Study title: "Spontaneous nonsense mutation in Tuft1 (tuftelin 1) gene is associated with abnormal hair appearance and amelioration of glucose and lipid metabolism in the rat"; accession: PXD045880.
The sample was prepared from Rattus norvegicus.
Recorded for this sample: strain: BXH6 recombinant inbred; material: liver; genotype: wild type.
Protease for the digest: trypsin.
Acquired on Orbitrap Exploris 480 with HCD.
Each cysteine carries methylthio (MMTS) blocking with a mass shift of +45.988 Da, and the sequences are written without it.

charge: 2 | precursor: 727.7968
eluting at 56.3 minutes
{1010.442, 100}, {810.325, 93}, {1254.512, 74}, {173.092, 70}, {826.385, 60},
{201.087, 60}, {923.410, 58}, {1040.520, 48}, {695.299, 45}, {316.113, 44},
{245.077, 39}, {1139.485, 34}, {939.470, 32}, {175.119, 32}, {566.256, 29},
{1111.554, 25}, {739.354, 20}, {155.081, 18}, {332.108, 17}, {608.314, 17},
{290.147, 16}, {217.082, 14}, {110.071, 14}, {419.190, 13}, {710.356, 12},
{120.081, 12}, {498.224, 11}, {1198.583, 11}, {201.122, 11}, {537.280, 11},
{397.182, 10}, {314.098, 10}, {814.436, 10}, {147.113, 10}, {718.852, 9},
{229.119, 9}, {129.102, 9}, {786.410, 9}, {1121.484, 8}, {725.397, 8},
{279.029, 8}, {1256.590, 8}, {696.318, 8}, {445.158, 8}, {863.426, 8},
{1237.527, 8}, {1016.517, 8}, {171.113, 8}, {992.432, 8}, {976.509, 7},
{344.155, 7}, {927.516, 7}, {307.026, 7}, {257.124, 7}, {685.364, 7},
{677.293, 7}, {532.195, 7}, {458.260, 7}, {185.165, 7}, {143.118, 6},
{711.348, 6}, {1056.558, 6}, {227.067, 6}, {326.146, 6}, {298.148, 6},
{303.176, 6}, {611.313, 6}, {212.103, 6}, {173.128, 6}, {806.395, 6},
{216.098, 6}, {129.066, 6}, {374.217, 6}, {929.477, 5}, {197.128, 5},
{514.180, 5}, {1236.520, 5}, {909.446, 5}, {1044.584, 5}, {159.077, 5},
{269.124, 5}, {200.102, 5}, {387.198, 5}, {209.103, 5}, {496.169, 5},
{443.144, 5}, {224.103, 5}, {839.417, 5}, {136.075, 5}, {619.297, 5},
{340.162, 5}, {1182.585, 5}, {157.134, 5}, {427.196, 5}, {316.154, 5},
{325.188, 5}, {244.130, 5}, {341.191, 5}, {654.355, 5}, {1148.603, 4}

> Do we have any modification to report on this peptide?
Negative.

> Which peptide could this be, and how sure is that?
#1 AEDESLDEFEDR | 99%

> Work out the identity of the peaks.
imm F: 120.081
a2: 173.092
internal SL-CO: 173.128
y1: 175.119
b2: 201.087
internal SL: 201.122
internal ES: 217.082
internal ED-H2O: 227.067
internal LD: 229.119
internal ED: 245.077
y2: 290.147
internal DES-H2O: 314.098
b3: 316.113
internal DES: 332.108
y3: 419.190
b4: 445.158
b5-H2O: 514.180
y4: 566.256
y5-H2O: 677.293
y5: 695.299
y6: 810.325
y7: 923.410
y8-H2O: 992.432
y8: 1010.442
y9: 1139.485
y10: 1254.512
Another precursor seems to contribute: AGAGSATLSMAYAGAR (2+, m/z 727.86): b2 129.066, b3 200.102, b4 257.124, y3 303.176, b5 344.155, y4 374.217, y5 537.280, y6 608.314, y7 739.354, y8 826.385, y9 939.470, y10 1040.520, y11 1111.554, y12 1198.583